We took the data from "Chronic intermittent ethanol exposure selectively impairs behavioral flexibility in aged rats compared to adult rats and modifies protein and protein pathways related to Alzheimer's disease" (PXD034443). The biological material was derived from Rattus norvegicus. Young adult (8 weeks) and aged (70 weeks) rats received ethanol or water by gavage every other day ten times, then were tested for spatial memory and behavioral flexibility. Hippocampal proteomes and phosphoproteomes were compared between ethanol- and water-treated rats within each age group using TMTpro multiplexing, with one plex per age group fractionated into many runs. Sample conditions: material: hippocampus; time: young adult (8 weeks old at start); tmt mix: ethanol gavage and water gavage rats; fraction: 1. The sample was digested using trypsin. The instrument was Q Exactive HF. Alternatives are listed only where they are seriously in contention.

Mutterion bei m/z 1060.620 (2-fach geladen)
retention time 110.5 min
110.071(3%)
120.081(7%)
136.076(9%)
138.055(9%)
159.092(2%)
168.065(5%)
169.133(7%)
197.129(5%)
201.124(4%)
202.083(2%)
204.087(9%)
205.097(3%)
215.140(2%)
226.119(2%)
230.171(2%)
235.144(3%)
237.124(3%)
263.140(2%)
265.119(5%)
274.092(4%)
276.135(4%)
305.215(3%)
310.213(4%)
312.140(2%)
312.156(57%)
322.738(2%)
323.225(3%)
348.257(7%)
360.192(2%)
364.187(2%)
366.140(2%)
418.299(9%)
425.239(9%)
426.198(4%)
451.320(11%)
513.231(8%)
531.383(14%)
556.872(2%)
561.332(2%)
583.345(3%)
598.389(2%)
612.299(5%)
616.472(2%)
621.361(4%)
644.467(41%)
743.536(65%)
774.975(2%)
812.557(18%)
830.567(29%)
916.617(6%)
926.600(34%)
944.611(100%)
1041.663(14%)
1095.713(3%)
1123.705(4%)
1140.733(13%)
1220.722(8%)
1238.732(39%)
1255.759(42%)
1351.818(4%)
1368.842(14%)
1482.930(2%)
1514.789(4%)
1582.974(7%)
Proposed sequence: [TMTpro]-LLIVSNPVDILTYVAW
Probability correct: 0.80
Other contenders: [TMTpro]-IIIVSNPVDILTYVAW (0.15)
The I/L forms fit the peaks equally well.
Ion assignments, taking the likeliest candidate:
| m/z | ion |
|---|---|
| 136.076 | imm Y |
| 159.092 | imm W |
| 169.133 | internal PV-CO |
| 197.129 | internal PV |
| 202.083 | internal SN |
| 205.097 | y1 |
| 215.140 | internal LT |
| 235.144 | internal YV-CO |
| 237.124 | internal TY-CO |
| 263.140 | internal YV |
| 265.119 | internal TY |
| 276.135 | y2 |
| 305.215 | cleaved tag |
| 312.156 | internal PVD |
| 364.187 | internal TYV |
| 418.299 | b1 |
| 425.239 | internal PVDI |
| 426.198 | internal NPVD |
| 531.383 | b2 |
| 616.472 | a3 |
| 644.467 | b3 |
| 743.536 | b4 |
| 812.557 | b5-H2O |
| 830.567 | b5 |
| 916.617 | a6 |
| 926.600 | b6-H2O |
| 944.611 | b6 |
| 1041.663 | b7 |
| 1123.705 | b8-NH3 |
| 1140.733 | b8 |
| 1238.732 | b9-NH3 |
| 1255.759 | b9 |
| 1351.818 | b10-NH3 |
| 1368.842 | b10 |
| 1582.974 | b12 |